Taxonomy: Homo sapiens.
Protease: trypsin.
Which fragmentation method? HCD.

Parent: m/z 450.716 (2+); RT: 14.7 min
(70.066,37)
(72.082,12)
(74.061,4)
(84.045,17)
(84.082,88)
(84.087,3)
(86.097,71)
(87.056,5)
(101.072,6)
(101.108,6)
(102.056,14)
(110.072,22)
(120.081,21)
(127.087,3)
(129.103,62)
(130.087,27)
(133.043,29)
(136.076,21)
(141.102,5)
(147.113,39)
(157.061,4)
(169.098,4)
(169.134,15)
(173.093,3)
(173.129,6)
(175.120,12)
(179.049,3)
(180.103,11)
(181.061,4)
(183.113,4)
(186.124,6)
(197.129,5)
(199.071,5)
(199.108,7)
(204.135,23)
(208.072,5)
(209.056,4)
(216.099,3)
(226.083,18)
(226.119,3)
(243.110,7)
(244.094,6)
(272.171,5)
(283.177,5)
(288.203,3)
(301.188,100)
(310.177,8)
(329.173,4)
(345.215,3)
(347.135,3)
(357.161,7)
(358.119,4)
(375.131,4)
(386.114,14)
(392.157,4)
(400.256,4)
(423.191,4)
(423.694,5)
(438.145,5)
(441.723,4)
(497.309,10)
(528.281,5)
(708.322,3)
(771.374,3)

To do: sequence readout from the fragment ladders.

Taking the precursor at m/z 450.716 with its charge of 2+, we get a neutral mass of 899.417 Da.

y-ion ladder, read starting at the C-terminus, from H2O plus a proton (19.018):
y1 147.113: +128.095 = K
y2 204.135: +57.022 = G
y3 301.188: +97.053 = P
y4 400.256: +99.068 = V
y5 497.309: +97.053 = P
From the last y ion up to MH+: 403.12 = residues left unassigned

Together the steps give <gap 403.12>PVPGK, with each open stretch written as its mass.

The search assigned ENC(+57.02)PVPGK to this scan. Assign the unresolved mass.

ENC(+57.02) accounts for the 403.12 gap (calc. 403.116).
Whole peptide: calculated 899.417 Da, measured 899.417.

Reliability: 0.99
Marked peaks:
imm(P): 70.066
imm(V): 72.082
imm(E-H2O): 84.045
imm(K-NH3): 84.082
imm(N): 87.056
imm(K): 101.108
a_1: 102.056
y_1-H2O: 129.103
y_1-NH3: 130.087
imm(C(cam)): 133.043
y_1: 147.113
y_2-H2O: 186.124
y_2: 204.135
a_2: 216.099
b_2-H2O: 226.083
b_2: 244.094
y_3-H2O: 283.177
y_3: 301.188
y_6^2: 329.173
internal-C(+57.02)PV: 357.161
b_3-H2O: 386.114
y_4: 400.256
y_5: 497.309